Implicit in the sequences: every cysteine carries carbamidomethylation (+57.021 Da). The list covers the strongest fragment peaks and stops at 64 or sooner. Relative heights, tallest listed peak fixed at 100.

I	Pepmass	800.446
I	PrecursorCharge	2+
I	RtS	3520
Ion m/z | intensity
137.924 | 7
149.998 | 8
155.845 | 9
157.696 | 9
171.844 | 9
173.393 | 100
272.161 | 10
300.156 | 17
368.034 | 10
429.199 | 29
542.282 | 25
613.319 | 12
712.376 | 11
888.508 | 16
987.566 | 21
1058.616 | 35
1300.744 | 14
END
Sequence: [+27.9949]-TGIELAVEEAVLSLK
Certainty: low
Assignments:
m/z 272.161: a3+
m/z 300.156: b3+
m/z 429.199: b4+
m/z 542.282: b5+
m/z 613.319: b6+
m/z 712.376: b7+
m/z 888.508: y8+
m/z 987.566: y9+
m/z 1058.616: y10+
m/z 1300.744: y12+

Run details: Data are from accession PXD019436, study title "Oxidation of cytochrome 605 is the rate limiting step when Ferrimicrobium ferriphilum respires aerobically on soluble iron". Sample species: Ferrimicrobium acidiphilum DSM 19497. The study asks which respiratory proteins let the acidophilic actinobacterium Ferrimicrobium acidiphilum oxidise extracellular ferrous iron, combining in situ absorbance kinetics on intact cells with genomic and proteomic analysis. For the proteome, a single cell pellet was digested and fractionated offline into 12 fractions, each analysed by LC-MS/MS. Cells lysed in 1% SDS with sonication, reduced with TCEP, alkylated with iodoacetamide, chloroform-methanol precipitated, trypsin digested, SepPak cleaned, basic reverse phase fractionated into 12 fractions; nano C18 LC on Orbitrap Fusion, DDA HCD. Conditions of this sample: run type: fraction series; strain: DSM 19497; material: cells; fraction: basic reverse phase fraction 11. The protease here was trypsin. Spectra were acquired by HCD fragmentation; the instrument was Orbitrap Fusion.